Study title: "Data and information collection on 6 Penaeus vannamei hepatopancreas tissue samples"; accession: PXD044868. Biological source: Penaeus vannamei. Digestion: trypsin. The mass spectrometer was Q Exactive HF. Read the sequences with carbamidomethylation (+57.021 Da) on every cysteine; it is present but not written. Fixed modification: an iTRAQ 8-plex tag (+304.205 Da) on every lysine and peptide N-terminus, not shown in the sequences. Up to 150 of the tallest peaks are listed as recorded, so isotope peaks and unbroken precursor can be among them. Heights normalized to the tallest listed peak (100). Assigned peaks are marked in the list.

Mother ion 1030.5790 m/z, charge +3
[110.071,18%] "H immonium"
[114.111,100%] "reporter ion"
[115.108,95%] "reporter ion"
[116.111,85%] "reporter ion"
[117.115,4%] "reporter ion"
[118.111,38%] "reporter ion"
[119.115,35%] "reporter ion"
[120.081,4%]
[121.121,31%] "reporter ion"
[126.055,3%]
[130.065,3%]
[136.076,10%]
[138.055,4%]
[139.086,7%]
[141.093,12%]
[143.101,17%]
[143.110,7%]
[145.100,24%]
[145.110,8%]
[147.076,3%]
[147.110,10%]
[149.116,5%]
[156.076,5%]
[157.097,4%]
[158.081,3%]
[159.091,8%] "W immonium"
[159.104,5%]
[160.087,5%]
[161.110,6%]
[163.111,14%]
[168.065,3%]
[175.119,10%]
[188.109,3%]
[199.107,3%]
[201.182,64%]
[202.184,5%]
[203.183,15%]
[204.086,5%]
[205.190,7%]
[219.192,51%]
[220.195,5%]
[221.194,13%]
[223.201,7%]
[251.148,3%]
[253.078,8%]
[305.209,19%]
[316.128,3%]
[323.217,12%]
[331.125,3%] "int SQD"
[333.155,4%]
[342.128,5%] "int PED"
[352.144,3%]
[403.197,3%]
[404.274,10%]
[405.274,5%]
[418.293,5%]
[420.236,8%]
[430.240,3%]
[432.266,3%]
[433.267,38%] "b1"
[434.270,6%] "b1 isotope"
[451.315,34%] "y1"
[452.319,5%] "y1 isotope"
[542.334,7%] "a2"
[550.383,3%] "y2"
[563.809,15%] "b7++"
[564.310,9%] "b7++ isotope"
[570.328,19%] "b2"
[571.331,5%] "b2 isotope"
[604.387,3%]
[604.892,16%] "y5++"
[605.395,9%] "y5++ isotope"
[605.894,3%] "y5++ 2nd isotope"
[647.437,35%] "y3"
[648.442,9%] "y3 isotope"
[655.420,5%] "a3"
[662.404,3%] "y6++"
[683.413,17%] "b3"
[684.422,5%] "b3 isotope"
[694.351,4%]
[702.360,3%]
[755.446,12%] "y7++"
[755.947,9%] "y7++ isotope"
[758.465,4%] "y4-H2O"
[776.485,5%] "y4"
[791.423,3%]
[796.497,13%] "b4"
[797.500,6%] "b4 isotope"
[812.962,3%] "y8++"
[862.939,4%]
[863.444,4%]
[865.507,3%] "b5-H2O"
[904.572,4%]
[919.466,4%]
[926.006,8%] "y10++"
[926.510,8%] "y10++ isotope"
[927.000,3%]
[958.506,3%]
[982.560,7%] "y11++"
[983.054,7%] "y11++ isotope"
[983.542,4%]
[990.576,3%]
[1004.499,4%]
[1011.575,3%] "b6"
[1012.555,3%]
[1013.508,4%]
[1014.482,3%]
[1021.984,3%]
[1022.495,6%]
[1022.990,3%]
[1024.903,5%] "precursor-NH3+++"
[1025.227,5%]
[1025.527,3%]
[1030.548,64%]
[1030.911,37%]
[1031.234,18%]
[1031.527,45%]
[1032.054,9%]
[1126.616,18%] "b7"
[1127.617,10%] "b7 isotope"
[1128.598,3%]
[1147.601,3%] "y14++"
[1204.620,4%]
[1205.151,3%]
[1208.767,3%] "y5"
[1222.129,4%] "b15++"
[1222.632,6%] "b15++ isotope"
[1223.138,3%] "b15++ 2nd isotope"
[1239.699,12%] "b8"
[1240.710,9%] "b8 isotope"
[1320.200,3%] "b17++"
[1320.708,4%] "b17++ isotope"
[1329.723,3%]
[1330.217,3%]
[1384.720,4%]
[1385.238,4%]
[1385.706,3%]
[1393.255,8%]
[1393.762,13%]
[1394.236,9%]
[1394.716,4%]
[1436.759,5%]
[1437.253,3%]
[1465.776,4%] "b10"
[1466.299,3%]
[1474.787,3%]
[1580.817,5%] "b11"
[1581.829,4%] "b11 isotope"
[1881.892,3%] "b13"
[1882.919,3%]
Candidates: {"QHLLSQDLPEDWDKEPVK": 0.99}
PTMs: only the fixed ones | Error: +6.2 ppm | Bond coverage: 15 of 17 | Neutral mass: 3088.715 Da